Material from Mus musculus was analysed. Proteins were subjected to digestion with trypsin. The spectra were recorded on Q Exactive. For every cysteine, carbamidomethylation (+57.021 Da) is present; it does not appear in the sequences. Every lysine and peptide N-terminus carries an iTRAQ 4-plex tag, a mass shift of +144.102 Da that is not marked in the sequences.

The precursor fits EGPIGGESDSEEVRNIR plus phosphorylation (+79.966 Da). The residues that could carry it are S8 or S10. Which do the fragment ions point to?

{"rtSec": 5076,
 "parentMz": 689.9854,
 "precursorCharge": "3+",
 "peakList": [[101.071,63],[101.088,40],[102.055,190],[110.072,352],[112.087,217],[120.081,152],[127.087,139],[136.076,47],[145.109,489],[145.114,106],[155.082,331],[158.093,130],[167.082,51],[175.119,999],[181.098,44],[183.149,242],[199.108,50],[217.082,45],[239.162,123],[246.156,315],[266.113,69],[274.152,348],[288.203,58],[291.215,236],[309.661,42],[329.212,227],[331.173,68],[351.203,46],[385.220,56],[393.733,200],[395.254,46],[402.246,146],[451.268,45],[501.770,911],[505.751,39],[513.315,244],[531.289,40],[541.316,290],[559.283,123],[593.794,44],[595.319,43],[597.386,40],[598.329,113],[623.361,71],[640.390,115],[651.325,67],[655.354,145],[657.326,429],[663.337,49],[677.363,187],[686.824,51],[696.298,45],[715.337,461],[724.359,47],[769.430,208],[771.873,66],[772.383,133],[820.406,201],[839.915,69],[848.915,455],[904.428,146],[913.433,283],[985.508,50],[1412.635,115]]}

The modification is on S8: EGPIGGES(ph)DSEEVRNIR. Fits S8, not S10: y8++ at 501.770 and y9++ at 559.283.

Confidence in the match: 99%
Labelled peaks: 175.12 y1 +R, 288.20 y2 +I, 402.25 y3 +N, 329.21 y5++ +VR, 393.73 y6++ +E, 501.77 y8++ +SE, 559.28 y9++ +D, 274.15 b1 +E, 331.17 b2 +G, 541.32 b4 +PI, 598.33 b5 +G, 655.35 b6 +G, 158.09 y1-NH3, 385.22 y3-NH3, 640.39 y5-NH3, 769.43 y6-NH3, 985.51 y8-NH3, 593.79 y10-H3PO4++, 686.82 y12-H3PO4++, 715.34 y13-H3PO4++, 771.87 y14-H3PO4++, 820.41 y15-H3PO4++, 848.92 y16-H3PO4++, 1412.64 b13-H3PO4, 246.16 a1, 513.32 a4, 657.33 p-H3PO4+++, 127.09 GP-CO internal, 155.08 GP internal, 217.08 SE internal, 102.06 immonium E, 112.09 immonium R-NH3, 145.11 tag ion